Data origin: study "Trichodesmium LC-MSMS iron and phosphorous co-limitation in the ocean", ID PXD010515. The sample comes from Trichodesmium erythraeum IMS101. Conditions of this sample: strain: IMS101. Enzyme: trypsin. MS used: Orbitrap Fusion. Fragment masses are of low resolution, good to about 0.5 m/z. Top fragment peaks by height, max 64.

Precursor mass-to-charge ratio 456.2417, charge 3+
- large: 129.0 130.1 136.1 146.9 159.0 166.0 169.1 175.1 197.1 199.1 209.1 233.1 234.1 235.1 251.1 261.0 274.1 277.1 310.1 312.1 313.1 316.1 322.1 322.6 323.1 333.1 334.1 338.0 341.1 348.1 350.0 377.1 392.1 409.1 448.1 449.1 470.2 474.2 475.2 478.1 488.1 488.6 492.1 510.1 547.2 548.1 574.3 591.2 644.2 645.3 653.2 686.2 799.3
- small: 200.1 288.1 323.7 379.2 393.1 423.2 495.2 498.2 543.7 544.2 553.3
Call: IHATSVNPVDWK
Estimated probability: 0.99
Molecular formula: C62H95N17O18
Calculated monoisotopic mass: 1365.7041 Da
Backbone bonds with an ion: 9 of 11
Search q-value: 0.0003
Protein match: Alcohol dehydrogenase, zinc-binding (Tery_2910, Q110J6)
Location: 34-45
Taxon: Trichodesmium erythraeum
Neutral mass: 1365.703 Da
Annotation: 129.0: y1-H2O; 146.9: y1; 159.0: immonium W; 233.1: b2-H2O; 251.1: b2; 316.1: y2-NH3; 322.1: b3; 333.1: y2; 423.2: b4; 448.1: y3; 449.1: y3 isotope; 510.1: b5; 547.2: y4; 591.2: b6-H2O; 644.2: y5; 645.3: y5 isotope